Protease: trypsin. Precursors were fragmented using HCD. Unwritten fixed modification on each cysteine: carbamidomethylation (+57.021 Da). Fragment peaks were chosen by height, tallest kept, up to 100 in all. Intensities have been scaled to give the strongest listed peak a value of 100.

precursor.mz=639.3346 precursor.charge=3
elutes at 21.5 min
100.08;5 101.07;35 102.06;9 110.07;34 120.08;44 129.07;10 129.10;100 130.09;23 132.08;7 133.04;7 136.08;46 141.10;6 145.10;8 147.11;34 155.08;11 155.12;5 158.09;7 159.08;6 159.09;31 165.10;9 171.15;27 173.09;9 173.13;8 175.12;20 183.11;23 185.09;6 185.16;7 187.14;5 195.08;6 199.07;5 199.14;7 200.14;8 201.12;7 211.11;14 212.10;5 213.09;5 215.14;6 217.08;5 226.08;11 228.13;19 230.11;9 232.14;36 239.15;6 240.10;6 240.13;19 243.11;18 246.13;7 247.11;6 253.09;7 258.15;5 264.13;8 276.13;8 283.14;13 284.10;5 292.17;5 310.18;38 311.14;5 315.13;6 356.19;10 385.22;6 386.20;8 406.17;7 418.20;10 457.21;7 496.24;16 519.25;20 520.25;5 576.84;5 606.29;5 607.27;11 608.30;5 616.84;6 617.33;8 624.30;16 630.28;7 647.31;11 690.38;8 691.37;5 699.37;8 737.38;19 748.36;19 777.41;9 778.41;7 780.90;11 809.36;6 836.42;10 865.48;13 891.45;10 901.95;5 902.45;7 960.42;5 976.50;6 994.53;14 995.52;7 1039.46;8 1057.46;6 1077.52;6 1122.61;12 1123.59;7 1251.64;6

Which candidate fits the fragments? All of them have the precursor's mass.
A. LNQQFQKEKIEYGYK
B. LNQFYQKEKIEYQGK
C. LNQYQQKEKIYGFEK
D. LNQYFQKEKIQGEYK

Option D.

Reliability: 99%
Peak identities:
| m/z | ion |
|---|---|
| 101.07 | Q immonium |
| 102.06 | E immonium |
| 120.08 | F immonium |
| 129.10 | y1-H2O |
| 130.09 | y1-NH3 |
| 136.08 | Y immonium |
| 147.11 | y1 |
| 200.14 | a2 |
| 211.11 | b2-NH3 |
| 228.13 | b2 |
| 292.17 | y2-H2O |
| 310.18 | y2 |
| 315.13 | internal-QGE |
| 356.19 | b3 |
| 406.17 | internal-NQY |
| 496.24 | y4 |
| 519.25 | b4 |
| 606.29 | y5-H2O |
| 607.27 | y5-NH3 |
| 616.84 | y10-H2O^2 |
| 617.33 | y10-NH3^2 |
| 624.30 | y5 |
| 699.37 | y11^2 |
| 737.38 | y6 |
| 780.90 | y12^2 |
| 836.42 | y13-NH3^2 |
| 865.48 | y7 |
| 901.95 | y14^2 |
| 902.45 | y14^2 isotope |
| 976.50 | y8-H2O |
| 994.53 | y8 |
| 1122.61 | y9 |